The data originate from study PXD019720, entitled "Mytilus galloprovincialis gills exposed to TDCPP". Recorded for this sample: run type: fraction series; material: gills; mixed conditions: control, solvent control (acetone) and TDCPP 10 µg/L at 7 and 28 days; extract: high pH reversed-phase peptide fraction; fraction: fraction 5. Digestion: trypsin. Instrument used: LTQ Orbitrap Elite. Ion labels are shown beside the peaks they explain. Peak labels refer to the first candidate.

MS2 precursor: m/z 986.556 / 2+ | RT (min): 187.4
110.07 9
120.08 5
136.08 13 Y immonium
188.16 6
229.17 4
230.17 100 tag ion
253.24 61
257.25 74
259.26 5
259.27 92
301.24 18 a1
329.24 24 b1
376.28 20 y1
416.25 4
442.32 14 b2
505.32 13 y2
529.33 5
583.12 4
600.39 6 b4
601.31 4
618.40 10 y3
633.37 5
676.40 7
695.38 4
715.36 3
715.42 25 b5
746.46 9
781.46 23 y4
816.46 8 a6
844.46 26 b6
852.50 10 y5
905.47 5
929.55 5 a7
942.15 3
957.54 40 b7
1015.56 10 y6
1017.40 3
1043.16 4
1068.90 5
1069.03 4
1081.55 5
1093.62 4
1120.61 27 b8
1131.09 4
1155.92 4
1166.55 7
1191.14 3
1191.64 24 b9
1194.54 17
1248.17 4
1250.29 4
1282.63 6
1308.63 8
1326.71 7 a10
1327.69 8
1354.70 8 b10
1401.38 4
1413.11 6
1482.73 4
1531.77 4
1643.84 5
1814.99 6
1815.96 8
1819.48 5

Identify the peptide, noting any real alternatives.
(tmt)-VLGTDELYAYIEK(tmt) (prob. 0.99)

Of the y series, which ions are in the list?
y1, y2, y3, y4, y5 and y6.

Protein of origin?
non-specific serine/threonine protein kinase (MGAL_10B043478, A0A8B6G6Y8), residues 246 to 258; number of other genes with the same peptide: 1.

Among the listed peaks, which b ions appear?
b1, b2, b4, b5, b6, b7, b8, b9 and b10.

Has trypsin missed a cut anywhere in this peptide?
Zero.